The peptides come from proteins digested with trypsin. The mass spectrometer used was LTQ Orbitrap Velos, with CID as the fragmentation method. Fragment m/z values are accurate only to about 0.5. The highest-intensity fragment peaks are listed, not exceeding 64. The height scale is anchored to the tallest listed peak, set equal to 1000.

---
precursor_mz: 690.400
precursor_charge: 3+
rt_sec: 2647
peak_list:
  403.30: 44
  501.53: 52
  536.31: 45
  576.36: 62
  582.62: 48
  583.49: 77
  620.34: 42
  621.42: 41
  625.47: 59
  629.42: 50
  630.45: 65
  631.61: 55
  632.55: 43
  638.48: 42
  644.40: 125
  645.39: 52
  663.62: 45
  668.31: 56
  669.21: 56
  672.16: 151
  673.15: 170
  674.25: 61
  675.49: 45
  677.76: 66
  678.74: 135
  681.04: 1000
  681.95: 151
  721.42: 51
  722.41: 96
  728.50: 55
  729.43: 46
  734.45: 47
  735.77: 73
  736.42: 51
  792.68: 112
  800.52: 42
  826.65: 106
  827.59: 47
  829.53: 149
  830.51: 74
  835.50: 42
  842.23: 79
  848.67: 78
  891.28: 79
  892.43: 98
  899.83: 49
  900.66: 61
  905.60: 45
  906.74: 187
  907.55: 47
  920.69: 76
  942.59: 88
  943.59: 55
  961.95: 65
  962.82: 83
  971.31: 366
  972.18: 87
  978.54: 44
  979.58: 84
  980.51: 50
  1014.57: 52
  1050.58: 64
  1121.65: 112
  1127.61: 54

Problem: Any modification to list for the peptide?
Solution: No, none to report.

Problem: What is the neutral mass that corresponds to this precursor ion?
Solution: 2068.178 Da = 3 × (m/z − 1.00728).

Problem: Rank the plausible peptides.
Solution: KEEVLVASTGIIGKPLATDK
Probability: 0.99

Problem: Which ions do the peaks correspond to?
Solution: 644.40 (y6+), 645.39 (y6+ M+1), 792.68 (y16++), 829.53 (y8+), 830.51 (y8+ M+1), 842.23 (y17++), 906.74 (y18++), 942.59 (y9+), 943.59 (y9+ M+1), 971.31 (y19++), 1014.57 (b10+), 1127.61 (b11+)

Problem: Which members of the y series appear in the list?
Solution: y6, y8, y9, y16, y17, y18 and y19.

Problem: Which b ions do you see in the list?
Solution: b10 and b11.

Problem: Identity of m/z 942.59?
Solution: The peak at m/z 942.59 is y9+: the last 9 residues (IGKPLATDK), charge 1+.